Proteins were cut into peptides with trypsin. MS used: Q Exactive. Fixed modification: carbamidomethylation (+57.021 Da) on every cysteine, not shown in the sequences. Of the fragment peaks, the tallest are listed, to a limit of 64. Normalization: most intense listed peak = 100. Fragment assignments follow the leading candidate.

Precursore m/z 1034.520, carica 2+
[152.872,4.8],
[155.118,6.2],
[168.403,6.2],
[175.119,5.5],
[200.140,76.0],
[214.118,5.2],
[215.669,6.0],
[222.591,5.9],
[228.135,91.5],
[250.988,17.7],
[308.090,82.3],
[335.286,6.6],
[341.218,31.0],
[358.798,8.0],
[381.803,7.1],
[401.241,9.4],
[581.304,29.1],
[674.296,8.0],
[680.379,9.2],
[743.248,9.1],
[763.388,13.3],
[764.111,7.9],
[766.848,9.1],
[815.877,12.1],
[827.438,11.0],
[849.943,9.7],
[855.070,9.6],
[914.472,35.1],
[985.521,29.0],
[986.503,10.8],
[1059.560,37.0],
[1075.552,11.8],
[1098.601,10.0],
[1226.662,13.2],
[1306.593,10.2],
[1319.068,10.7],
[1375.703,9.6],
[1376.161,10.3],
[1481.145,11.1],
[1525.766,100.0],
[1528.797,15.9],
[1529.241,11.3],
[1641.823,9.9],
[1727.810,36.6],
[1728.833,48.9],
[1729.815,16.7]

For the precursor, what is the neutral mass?
The neutral mass is 2067.025 Da, from (m/z − 1.00728) × 2.

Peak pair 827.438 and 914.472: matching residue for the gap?
That is a gap of 87.034, so it matches serine (S) (residue mass 87.032).

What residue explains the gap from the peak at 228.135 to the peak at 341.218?
Difference 113.083, in line with leucine or isoleucine (L/I) (residue mass 113.084).

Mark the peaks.
m/z 175.12: y1
m/z 581.30: y5
m/z 680.38: y6
m/z 827.44: y7
m/z 914.47: y8
m/z 985.52: y9
m/z 1098.60: y10
m/z 1226.66: y11
m/z 1525.77: y14
m/z 763.39: y14(2+)
m/z 1727.81: y16
m/z 228.14: b2
m/z 341.22: b3
m/z 1728.83: b17-H2O
m/z 1729.82: b17-NH3
m/z 200.14: a2

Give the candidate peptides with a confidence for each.
NIISDPSDQLASFVTSAFR
Estimated confidence: confident, 99%

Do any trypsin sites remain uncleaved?
No site was missed.

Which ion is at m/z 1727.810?
The peak at m/z 1727.810 belongs to y16, i.e. the last 16 residues (SDPSDQLASFVTSAFR), charge 1+.